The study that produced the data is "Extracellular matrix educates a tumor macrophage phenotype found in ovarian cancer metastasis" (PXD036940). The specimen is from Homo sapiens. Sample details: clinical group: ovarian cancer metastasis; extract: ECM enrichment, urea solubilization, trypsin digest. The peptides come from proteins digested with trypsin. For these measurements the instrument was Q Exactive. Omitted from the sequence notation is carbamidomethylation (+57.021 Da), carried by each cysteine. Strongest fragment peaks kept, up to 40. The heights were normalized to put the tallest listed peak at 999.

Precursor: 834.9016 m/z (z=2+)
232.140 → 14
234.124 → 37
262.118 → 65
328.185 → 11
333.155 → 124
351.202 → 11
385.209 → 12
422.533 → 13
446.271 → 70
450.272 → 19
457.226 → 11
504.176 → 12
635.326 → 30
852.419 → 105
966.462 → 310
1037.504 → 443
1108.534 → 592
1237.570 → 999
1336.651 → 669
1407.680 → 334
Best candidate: NFAVEAANYQDTIGR, probability 99%
Mods: none
Monoisotopic mass: 1667.7903 Da
Precursor mass error: -1.0 ppm
Matched intensity: 97%
Bonds covered: 9 of 14
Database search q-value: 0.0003
From protein: Vimentin (VIM, P08670)
Residues: 350-364
Precursor neutral mass: 1667.789 Da
Order not fixed by the main ion series: N1-F2, Y9-D11, T12-I13, G14-R15
Explained peaks:
232.140  y2
234.124  a2
262.118  b2
333.155  b3
446.271  y4
852.419  y7
966.462  y8
1037.504  y9
1108.534  y10
1237.570  y11
1336.651  y12
1407.680  y13